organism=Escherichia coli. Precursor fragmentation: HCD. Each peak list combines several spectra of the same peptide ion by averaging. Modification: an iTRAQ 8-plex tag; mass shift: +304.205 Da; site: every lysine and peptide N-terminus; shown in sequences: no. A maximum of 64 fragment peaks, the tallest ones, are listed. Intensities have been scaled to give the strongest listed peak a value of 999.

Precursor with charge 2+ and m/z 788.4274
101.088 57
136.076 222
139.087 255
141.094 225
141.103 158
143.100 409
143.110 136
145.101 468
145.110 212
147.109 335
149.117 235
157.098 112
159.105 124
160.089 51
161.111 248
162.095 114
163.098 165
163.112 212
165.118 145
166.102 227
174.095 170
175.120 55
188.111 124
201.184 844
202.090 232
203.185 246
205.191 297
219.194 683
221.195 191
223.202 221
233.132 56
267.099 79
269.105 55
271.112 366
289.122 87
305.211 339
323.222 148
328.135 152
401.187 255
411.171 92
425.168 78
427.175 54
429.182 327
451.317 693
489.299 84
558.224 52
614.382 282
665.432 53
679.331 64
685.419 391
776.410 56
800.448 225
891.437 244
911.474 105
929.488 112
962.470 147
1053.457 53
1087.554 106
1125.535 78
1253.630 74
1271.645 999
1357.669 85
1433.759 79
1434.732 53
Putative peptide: PSGTEDAYK (confident, 99%)
Mods: only the fixed ones
Molecular formula: C55[13C]14H110N16[15N]2O23
Protein match: Phosphoglucomutase (pgm, P36938)
Species: Escherichia coli
Fragment ions:
451.317,y(1)+
685.419,y(3)+
305.211,intact tag
614.382,y(2)+
891.437,b(6)+
800.448,y(4)+
136.076,Imm-Y
962.470,b(7)+
929.488,y(5)+
1087.554,y(7)+
911.474,y(5)-H2O+
489.299,b(2)+
1125.535,b(8)+
776.410,b(5)+